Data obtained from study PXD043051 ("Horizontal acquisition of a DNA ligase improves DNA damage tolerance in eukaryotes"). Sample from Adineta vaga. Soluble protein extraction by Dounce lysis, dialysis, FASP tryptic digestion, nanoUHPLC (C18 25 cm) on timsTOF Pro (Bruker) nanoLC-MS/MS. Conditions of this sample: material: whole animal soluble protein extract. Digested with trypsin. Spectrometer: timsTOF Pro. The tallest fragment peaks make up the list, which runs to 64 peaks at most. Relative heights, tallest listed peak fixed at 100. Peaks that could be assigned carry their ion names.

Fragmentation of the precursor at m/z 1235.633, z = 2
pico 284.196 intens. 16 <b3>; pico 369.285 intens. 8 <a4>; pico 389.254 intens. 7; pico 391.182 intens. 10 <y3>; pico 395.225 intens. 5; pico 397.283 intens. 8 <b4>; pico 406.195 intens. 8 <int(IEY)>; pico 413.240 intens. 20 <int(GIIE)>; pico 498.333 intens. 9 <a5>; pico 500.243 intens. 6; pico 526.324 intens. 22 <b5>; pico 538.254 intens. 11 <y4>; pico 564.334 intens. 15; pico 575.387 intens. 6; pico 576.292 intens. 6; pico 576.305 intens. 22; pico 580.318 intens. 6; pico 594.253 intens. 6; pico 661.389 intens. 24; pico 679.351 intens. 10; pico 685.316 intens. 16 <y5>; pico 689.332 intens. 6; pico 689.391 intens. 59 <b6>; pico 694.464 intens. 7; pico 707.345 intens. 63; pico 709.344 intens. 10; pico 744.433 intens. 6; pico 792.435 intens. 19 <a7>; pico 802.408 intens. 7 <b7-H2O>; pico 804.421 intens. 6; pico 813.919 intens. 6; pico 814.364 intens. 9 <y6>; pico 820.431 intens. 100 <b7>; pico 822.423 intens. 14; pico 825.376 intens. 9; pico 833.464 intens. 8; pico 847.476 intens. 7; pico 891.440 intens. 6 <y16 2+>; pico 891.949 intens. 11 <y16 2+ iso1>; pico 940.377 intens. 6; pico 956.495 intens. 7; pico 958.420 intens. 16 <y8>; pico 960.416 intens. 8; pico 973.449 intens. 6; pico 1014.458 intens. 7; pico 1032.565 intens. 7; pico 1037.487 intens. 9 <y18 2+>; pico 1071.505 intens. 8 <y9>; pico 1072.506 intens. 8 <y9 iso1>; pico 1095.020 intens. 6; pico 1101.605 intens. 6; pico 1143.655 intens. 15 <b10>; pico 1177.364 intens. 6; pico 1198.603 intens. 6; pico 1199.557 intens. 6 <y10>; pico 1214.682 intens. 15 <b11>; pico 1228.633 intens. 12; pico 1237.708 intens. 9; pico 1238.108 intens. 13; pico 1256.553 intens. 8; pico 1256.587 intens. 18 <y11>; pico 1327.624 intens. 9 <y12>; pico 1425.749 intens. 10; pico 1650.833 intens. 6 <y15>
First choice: LGIIEYMPLLAGQLGSEFFDEK - 99%
Modified residues: none | Theoretical neutral mass: 2469.2501 Da | Backbone bonds with an ion: 14 of 21 | Neutral mass: 2469.251 Da | Residues whose order the peaks leave open: L1-I3, P8-L10, G15-S16, D20-K22